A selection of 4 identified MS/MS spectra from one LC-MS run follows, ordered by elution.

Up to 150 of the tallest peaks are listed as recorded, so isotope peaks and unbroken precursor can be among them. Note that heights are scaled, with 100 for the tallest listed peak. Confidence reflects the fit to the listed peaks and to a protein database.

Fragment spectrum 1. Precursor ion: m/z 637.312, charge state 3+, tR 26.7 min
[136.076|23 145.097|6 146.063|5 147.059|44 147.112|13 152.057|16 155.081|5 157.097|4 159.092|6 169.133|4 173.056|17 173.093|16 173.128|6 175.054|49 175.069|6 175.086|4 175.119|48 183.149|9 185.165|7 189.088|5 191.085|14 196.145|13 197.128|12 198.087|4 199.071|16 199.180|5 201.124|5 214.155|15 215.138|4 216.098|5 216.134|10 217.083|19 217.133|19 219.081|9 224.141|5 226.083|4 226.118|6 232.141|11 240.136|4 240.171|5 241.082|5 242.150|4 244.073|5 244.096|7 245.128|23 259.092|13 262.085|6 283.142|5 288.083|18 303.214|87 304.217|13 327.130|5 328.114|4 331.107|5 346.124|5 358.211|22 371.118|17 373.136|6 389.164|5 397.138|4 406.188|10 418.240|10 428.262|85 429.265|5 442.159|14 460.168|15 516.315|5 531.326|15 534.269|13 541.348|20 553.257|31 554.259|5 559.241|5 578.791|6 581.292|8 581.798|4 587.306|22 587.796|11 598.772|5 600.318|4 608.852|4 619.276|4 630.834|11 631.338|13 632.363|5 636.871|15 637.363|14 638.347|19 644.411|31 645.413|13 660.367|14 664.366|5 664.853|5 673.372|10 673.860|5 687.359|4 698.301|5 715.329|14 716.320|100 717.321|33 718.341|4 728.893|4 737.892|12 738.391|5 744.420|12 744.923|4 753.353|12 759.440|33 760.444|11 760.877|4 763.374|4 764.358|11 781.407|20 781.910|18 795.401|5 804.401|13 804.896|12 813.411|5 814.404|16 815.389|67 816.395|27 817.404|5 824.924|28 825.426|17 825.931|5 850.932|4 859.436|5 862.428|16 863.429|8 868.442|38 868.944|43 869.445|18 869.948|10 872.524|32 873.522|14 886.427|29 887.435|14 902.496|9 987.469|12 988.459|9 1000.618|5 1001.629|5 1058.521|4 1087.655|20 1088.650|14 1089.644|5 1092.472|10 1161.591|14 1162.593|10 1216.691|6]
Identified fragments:
147.059 → a1
147.112 → y1
175.054 → b1
244.073 → b2-H2O
262.085 → b2
303.214 → y2
304.217 → y2 iso1
328.114 → int SEE-H2O
331.107 → b3-H2O
346.124 → int SEE
418.240 → y3
531.326 → y4
608.852 → y10++
644.411 → y5
645.413 → y5 iso1
664.366 → y11-H2O++
664.853 → y11-NH3++
673.372 → y11++
728.893 → y12-H2O++
737.892 → y12++
738.391 → y12++ iso1
759.440 → y6
760.444 → y6 iso1
781.407 → y13++
781.910 → y13++ iso1
824.924 → y14++
825.426 → y14++ iso1
825.931 → y14++ iso2
859.436 → y15-H2O++
868.442 → y15++
868.944 → y15++ iso1
869.445 → y15++ iso2
869.948 → y15++ iso3
872.524 → y7
873.522 → y7 iso1
1000.618 → y8
1001.629 → y8 iso1
1087.655 → y9
1088.650 → y9 iso1
1089.644 → y9 iso2
1216.691 → y10
Proposed peptides:
* (carb)-MSSSEEESKIDLLDRK (prob. 0.99)
Modified residues: carbamylation on the N-terminus; Theoretical neutral mass: 1908.9099 Da; Explained intensity: 34%; Taxon: Homo sapiens
Likely also present: VKEDENVPFLLVGNKSDLEDKR, charge 4, m/z 636.84; its peaks: y1 175.119, y5 660.367, b6 715.329, y7 862.428, b9 1058.521, y10 1161.591

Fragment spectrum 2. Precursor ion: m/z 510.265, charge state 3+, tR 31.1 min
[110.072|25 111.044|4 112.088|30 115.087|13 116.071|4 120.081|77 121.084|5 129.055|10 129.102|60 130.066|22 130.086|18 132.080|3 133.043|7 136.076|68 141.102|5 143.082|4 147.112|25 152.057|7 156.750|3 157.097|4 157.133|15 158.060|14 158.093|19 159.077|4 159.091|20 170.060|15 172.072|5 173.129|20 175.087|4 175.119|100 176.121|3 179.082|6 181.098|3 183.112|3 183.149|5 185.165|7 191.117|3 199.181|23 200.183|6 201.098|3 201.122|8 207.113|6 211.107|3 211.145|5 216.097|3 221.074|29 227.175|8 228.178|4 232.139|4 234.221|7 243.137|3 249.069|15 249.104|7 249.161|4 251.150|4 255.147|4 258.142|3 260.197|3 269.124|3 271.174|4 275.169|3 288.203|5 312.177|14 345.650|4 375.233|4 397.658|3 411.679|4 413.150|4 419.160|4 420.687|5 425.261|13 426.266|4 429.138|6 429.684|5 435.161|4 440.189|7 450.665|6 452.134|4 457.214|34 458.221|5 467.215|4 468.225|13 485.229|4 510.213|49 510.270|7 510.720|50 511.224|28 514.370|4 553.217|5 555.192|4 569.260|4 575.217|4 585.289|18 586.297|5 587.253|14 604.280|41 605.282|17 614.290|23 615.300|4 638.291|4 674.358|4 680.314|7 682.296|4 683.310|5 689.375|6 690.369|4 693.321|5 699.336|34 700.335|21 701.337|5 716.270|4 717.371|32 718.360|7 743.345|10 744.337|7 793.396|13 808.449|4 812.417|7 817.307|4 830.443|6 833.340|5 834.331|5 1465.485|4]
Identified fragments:
110.072 → immonium H
112.088 → immonium R-NH3
120.081 → immonium F
121.084 → immonium F iso1
133.043 → immonium C(cam)
158.093 → y1-NH3
175.119 → y1
176.121 → y1 iso1
312.177 → y2
425.261 → y3
426.266 → y3 iso1
440.189 → b3-NH3
457.214 → b3
458.221 → b3 iso1
585.289 → y4
586.297 → y4 iso1
587.253 → b4-NH3
604.280 → b4
605.282 → b4 iso1
682.296 → y5-NH3
689.375 → a5
699.336 → y5
700.335 → y5 iso1
701.337 → y5 iso2
717.371 → b5
812.417 → y6
830.443 → b6
Proposed peptides:
* (carb)-RQEFLLNC(cam)LHR (prob. 0.99)
Modified residues: carbamylation on the N-terminus and carbamidomethylation on C8; Theoretical neutral mass: 1527.7729 Da; Explained intensity: 38%; Taxon: Homo sapiens

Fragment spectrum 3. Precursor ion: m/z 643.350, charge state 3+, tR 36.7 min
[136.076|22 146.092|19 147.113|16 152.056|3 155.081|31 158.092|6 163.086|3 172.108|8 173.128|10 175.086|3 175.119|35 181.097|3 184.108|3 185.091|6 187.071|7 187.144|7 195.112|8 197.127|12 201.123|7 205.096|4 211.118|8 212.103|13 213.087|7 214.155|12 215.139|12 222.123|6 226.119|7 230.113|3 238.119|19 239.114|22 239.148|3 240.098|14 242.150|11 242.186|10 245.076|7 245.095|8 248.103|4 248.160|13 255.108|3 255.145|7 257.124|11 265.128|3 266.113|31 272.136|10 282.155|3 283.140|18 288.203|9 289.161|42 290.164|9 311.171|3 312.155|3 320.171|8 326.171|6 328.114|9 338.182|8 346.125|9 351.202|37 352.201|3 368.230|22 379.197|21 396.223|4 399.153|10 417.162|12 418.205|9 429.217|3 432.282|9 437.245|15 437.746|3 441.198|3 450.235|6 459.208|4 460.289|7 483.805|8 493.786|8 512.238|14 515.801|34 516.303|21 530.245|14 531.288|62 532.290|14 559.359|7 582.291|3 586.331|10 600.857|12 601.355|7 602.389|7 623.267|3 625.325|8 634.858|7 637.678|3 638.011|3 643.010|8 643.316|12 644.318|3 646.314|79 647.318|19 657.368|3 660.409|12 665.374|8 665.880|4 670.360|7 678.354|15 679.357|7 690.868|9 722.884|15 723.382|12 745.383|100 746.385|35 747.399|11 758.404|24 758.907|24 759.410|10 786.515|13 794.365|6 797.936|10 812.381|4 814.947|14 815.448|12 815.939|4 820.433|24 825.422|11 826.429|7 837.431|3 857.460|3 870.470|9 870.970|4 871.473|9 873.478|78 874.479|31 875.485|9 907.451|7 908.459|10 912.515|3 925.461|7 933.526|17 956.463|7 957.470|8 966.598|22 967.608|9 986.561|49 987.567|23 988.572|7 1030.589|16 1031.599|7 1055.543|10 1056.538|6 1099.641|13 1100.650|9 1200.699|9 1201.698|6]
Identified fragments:
158.092 → y1-NH3
172.108 → b1
175.119 → y1
187.071 → int AD
187.144 → int TL-CO
197.127 → int TL-H2O
214.155 → int QL-CO
215.139 → int TL
242.150 → int QL
242.186 → int LK
245.076 → int DE
272.136 → y2-NH3
282.155 → b2-H2O
283.140 → b2-NH3
289.161 → y2
290.164 → y2 iso1
328.114 → int DET-H2O
346.125 → int DET
396.223 → b3-NH3
417.162 → int ADET
418.205 → y3
437.245 → y7++
437.746 → y7++ iso1
459.208 → int DETL
493.786 → y8++
531.288 → y4
532.290 → y4 iso1
582.291 → b5-NH3
600.857 → y10++
601.355 → y10++ iso1
637.678 → precursor-NH3+++
638.011 → precursor-NH3+++ iso1
646.314 → y5
647.318 → y5 iso1
665.374 → y11++
665.880 → y11++ iso1
690.868 → b12-NH3++
722.884 → y12++
723.382 → y12++ iso1
745.383 → y6
746.385 → y6 iso1
758.404 → y13++
758.907 → y13++ iso1
759.410 → y13++ iso2
812.381 → b7-NH3
814.947 → y14++
815.448 → y14++ iso1
870.470 → y15-NH3++
870.970 → y15-NH3++ iso1
873.478 → y7
874.479 → y7 iso1
875.485 → y7 iso2
925.461 → b8-NH3
986.561 → y8
987.567 → y8 iso1
988.572 → y8 iso2
1099.641 → y9
1100.650 → y9 iso1
1200.699 → y10
1201.698 → y10 iso1
Proposed peptides:
* (carb)-KQLADETLLKVDLENR (prob. 0.90)
Modified residues: carbamylation on the N-terminus; Theoretical neutral mass: 1927.0375 Da; Explained intensity: 53%; Taxon: Homo sapiens

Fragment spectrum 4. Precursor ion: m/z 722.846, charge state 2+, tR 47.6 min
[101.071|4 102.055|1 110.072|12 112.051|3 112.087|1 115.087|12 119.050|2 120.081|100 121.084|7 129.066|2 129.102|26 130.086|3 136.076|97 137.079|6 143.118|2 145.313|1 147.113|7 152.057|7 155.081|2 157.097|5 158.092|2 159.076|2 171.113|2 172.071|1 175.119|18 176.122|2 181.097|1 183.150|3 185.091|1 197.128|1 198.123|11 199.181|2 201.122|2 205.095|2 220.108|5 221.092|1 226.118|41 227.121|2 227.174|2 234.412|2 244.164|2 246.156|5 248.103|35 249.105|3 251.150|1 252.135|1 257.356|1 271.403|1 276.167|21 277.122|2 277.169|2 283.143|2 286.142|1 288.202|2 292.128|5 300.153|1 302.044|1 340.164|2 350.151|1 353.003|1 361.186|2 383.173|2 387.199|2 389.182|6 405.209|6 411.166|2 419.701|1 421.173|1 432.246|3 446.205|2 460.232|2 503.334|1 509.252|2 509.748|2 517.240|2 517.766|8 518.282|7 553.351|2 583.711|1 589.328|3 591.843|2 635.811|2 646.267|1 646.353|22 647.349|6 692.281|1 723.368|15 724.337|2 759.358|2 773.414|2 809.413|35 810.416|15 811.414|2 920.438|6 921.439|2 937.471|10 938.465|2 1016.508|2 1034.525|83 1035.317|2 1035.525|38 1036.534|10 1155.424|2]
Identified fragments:
101.071 → immonium Q
102.055 → immonium E
112.087 → immonium R-NH3
120.081 → immonium F
121.084 → immonium F iso1
129.066 → int GA
136.076 → immonium Y
137.079 → immonium Y iso1
158.092 → y1-NH3
175.119 → y1
176.122 → y1 iso1
198.123 → int PQ-CO
220.108 → a2
221.092 → int YG
226.118 → int PQ
227.121 → int PQ iso1
248.103 → b2
249.105 → b2 iso1
276.167 → y2
277.169 → y2 iso1
292.128 → int QY
383.173 → a3
387.199 → y3-H2O
389.182 → int YPQ
405.209 → y3
411.166 → b3
446.205 → int PQYG
460.232 → y8-H2O++
509.252 → y9-NH3++
509.748 → y9-NH3++ iso1
517.240 → int PQYGA
517.766 → y9++
589.328 → y5
646.353 → y6
809.413 → y7
810.416 → y7 iso1
811.414 → y7 iso2
920.438 → y8-NH3
921.439 → y8-NH3 iso1
937.471 → y8
1016.508 → y9-H2O
1034.525 → y9
1035.525 → y9 iso1
1036.534 → y9 iso2
Proposed peptides:
* (carb)-GFYPQYGALETR (prob. 0.99)
Modified residues: carbamylation on the N-terminus; Theoretical neutral mass: 1443.6783 Da; Explained intensity: 77%; Taxon: Homo sapiens

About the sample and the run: The sample is from Homo sapiens. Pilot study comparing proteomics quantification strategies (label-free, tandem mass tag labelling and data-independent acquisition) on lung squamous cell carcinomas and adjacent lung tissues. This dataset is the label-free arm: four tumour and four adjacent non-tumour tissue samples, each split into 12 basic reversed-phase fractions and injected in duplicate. The sample: material: lung tissue; clinical group: lung squamous cell carcinoma tumor; method: label-free LC-MS/MS, Q Exactive, basic reversed-phase fractionation; fraction: bRPLC fraction 04. The digesting enzyme was trypsin. These are HCD spectra.